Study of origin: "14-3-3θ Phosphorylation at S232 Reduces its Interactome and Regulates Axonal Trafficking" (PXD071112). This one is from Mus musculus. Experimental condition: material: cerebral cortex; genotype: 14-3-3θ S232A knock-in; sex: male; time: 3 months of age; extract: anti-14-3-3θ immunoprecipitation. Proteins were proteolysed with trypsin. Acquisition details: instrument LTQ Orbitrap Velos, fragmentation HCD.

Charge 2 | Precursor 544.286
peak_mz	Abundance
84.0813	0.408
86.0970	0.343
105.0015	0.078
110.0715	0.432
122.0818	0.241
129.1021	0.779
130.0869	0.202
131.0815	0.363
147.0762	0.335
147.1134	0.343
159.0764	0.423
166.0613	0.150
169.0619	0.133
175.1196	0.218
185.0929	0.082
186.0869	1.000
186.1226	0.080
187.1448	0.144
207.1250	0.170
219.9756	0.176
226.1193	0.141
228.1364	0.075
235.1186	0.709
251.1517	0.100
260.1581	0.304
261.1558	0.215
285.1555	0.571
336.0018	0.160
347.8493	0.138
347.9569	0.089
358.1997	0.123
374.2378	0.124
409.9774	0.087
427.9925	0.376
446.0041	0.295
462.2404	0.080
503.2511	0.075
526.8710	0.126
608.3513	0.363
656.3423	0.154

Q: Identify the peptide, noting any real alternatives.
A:
- SASPHPHLNK, probability 0.98

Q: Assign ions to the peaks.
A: 129.1021 = y1-H2O, 110.0715 = imm(H), 159.0764 = b2, 84.0813 = imm(K-NH3), 131.0815 = a2, 608.3513 = y5, 147.1134 = y1, 86.0970 = imm(L/I), 261.1558 = y2, 130.0869 = y1-NH3, 374.2378 = y3